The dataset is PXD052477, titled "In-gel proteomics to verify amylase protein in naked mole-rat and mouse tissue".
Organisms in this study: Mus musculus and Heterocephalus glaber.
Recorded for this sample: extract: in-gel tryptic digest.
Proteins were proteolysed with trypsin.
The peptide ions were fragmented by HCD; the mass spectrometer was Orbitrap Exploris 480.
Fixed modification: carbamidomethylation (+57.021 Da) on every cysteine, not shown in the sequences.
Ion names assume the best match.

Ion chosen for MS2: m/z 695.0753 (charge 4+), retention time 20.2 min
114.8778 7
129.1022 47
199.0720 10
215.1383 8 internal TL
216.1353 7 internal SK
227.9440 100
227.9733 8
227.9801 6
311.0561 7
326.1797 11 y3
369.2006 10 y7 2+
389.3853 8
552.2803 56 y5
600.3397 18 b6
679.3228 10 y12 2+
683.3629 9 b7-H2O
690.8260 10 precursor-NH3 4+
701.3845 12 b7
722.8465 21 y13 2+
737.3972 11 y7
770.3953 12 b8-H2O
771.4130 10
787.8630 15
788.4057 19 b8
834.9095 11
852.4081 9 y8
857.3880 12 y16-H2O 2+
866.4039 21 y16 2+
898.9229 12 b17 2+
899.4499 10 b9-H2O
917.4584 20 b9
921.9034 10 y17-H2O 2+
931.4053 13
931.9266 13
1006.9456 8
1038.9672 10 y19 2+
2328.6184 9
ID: KTLEGATSEEGTESKTM[Oxidation]EDGKPEGHL 0.90
Modified residues: oxidation on M17 | Molecular formula: C113H185N31O48S | Calculated mass: 2776.2709 Da | Precursor error: +0.4 ppm | Explained intensity: 54% | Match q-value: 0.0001 | Precursor neutral mass: 2776.272 Da | Residues whose order the peaks leave open: K1-A6, G11-E13, K15-M17, G20-K21, P22-E23, G24-L26